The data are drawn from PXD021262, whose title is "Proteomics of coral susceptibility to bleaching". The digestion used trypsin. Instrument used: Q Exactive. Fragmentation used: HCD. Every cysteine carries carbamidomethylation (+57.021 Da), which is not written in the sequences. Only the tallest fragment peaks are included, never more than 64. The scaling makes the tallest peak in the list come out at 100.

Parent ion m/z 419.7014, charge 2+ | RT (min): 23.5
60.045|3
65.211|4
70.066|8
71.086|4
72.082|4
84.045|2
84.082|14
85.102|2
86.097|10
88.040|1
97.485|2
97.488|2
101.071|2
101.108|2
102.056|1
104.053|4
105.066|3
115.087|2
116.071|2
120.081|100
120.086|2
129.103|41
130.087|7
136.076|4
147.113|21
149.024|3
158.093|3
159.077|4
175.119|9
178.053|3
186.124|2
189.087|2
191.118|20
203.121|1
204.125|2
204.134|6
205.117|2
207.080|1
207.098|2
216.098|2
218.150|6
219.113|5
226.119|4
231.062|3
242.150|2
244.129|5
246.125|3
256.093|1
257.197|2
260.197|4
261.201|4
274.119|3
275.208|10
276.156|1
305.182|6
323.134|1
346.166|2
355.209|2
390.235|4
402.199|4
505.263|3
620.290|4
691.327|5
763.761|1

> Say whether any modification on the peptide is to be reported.
No, nothing to report.

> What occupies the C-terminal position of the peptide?
The residue is lysine (K).

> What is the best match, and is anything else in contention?
FADDDKK
Confidence: near certain

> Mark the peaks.
- 147.113: y1
- 275.208: y2
- 390.235: y3
- 505.263: y4
- 620.290: y5
- 691.327: y6
- 346.166: y6 2+
- 219.113: b2
- 129.103: y1-H2O
- 130.087: y1-NH3
- 257.197: y2-H2O
- 244.129: y4-H2O 2+
- 191.118: a2
- 231.062: internal DD
- 84.082: imm(K-NH3)
- 88.040: imm(D)
- 101.108: imm(K)
- 120.081: imm(F)

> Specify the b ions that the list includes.
b2.